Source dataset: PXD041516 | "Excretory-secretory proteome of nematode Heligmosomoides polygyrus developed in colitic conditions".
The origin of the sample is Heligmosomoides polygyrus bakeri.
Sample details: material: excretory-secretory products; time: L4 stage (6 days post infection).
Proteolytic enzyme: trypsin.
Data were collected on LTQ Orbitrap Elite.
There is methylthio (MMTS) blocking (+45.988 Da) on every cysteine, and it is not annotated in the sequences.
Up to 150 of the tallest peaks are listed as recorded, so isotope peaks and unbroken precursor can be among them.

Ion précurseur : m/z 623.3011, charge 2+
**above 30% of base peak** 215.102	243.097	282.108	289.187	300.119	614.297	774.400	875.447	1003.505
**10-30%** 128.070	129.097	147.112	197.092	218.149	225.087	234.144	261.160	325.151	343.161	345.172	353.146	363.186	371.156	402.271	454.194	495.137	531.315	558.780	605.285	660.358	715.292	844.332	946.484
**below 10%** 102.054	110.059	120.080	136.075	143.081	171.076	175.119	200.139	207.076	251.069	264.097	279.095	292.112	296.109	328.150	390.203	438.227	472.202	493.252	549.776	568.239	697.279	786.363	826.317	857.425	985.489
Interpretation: [Delta:H(2)C(2)]-ESGATNEEIAAK - 80%; or something unlisted - 20%
Neutral mass: 1244.588 Da
What each peak is: y1 147.11, y2 218.15, y3 289.19, y4 402.27, y5 531.32, y6 660.36, y7 774.40, y8 875.45, y8^2+ 438.23, y9 946.48, y10 1003.51, b2 243.10, b3 300.12, b4 371.16, b5 472.20, b7 715.29, b8 844.33, y2-H2O 200.14, y10-H2O 985.49, y10-H2O^2+ 493.25, b2-H2O 225.09, b3-H2O 282.11, b4-H2O 353.15, b5-H2O 454.19, b6-H2O 568.24, b7-H2O 697.28, b8-H2O 826.32, a1 128.07, a2 215.10, a4 343.16, prec-H2O^2+ 614.30, int AA 143.08, immonium E 102.05